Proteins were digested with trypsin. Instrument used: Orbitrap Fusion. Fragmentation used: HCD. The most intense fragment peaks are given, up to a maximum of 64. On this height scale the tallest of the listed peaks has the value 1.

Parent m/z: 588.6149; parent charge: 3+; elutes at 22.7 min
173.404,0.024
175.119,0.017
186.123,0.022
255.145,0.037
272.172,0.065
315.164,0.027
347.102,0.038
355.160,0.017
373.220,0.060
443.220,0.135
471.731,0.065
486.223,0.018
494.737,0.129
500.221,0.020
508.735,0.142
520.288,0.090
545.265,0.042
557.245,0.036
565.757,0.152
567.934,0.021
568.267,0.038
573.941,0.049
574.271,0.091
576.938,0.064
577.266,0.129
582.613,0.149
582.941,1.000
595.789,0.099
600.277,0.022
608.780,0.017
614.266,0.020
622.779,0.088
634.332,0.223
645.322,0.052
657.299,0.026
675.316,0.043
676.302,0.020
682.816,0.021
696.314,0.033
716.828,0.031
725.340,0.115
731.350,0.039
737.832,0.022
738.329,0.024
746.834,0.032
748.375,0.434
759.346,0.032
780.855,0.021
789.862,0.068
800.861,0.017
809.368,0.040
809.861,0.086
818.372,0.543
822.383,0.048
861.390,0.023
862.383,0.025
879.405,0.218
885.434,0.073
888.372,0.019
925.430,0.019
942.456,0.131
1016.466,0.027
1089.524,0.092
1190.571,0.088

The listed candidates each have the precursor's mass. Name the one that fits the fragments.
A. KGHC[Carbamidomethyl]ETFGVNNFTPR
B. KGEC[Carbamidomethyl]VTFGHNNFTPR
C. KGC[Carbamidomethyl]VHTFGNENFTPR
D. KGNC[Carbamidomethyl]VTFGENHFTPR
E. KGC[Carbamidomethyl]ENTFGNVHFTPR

B. Series b and y, matched ions: 15 for A, 30 for B, 12 for C, 10 for D and 11 for E.

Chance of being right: 0.99
Interpreted peaks: y1 175.119, y2 272.172, y3 373.220, y4 520.288, y5 634.332, y6 748.375, y7 885.434, y7++ 443.220, y8 942.456, y8++ 471.731, y9 1089.524, y9++ 545.265, y10 1190.571, y10++ 595.789, y11++ 645.322, y12++ 725.340, y13++ 789.862, y14++ 818.372, b2 186.123, b3 315.164, b5 574.271, b6 675.316, b7 822.383, b8 879.405, b9 1016.466, b9++ 508.735, b10++ 565.757, b11++ 622.779, b12++ 696.314, b13++ 746.834, y2-NH3 255.145, y6-NH3 731.350, y8-NH3 925.430, y12-NH3++ 716.828, y13-H2O++ 780.855, y14-H2O++ 809.368, y14-NH3++ 809.861, b5-NH3 557.245, b6-H2O 657.299, b8-H2O 861.390, b8-NH3 862.383, b9-NH3++ 500.221, b11-NH3++ 614.266, b13-H2O++ 737.832, b13-NH3++ 738.329, precursor-H2O+++ 582.613, precursor-NH3+++ 582.941, GEC[Carbamidomethyl] internal 347.102